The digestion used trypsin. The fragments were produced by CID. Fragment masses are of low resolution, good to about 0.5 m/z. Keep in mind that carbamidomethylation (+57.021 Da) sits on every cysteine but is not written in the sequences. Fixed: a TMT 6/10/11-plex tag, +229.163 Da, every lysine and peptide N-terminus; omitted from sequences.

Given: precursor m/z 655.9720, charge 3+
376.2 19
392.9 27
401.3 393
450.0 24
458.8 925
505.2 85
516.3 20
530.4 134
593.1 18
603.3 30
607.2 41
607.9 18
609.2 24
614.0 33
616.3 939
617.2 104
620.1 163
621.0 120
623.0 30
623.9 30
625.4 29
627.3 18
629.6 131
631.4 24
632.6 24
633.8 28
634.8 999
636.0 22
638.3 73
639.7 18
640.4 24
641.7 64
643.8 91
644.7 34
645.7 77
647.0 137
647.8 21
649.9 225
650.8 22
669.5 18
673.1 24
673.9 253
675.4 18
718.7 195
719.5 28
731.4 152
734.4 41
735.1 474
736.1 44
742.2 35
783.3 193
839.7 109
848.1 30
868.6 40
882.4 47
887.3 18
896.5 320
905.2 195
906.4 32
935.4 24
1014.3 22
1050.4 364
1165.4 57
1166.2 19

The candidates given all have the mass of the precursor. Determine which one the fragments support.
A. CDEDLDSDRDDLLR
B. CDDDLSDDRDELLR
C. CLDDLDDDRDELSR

The answer is B. Number of matched b and y ions: 9 for A, 19 for B and 4 for C.

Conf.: confident
Annotation: y3 +LLR 401.3; y4 +E 530.4; y7++ +DRD 458.8; y10++ +LSD 616.3; y11++ +D 673.9; y12++ +D 731.4; b2 +CD 505.2; b3 +D 620.1; b4 +D 735.1; b6 +LS 935.4; b7 +D 1050.4; b8 +D 1165.4; b10++ +RD 718.7; b11++ +E 783.3; b12++ +L 839.7; b13++ +L 896.5; b4 M+1 736.1